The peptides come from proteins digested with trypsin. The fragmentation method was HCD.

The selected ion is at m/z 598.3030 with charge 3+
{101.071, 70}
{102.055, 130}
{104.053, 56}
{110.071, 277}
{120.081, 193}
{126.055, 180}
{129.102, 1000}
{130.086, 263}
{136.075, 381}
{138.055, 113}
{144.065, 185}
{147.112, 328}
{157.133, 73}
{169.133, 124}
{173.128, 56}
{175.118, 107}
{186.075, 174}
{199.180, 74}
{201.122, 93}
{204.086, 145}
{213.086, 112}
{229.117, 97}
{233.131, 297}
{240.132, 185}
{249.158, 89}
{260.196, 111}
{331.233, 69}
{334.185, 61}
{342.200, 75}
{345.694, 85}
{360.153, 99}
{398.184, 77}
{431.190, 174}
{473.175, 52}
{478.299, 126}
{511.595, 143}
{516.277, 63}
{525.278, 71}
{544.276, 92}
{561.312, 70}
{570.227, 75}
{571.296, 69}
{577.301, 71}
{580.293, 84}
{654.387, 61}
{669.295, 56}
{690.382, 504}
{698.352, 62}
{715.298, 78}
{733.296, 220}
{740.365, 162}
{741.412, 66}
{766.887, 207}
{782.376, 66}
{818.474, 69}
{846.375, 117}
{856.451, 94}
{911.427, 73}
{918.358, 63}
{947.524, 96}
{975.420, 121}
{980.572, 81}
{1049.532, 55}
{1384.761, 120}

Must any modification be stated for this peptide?
Yes. Modification(s): oxidation on M1.

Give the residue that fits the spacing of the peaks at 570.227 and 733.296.
Taking the difference yields 163.069, in agreement with tyrosine (Y), residue mass 163.063.

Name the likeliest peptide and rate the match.
  M[+15.9949]IHGDYIEKPDFALK [99%]

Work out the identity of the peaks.
- 102.055: imm(E)
- 104.053: imm(M)
- 110.071: imm(H)
- 120.081: imm(F)
- 129.102: y1-H2O
- 130.086: y1-NH3
- 136.075: imm(Y)
- 147.112: y1
- 213.086: int. PD
- 233.131: a2
- 260.196: y2
- 331.233: y3
- 334.185: b3-CH4SO
- 345.694: y6++
- 360.153: int. PDF
- 398.184: b3
- 431.190: int. PDFA
- 473.175: int. HGDY
- 478.299: y4
- 511.595: y13+++
- 544.276: int. PDFAL
- 570.227: b5
- 669.295: b6-CH4SO
- 690.382: y6
- 698.352: y12++
- 733.296: b6
- 766.887: y13++
- 782.376: b7-CH4SO
- 818.474: y7
- 846.375: b7
- 911.427: b8-CH4SO
- 947.524: y8
- 975.420: b8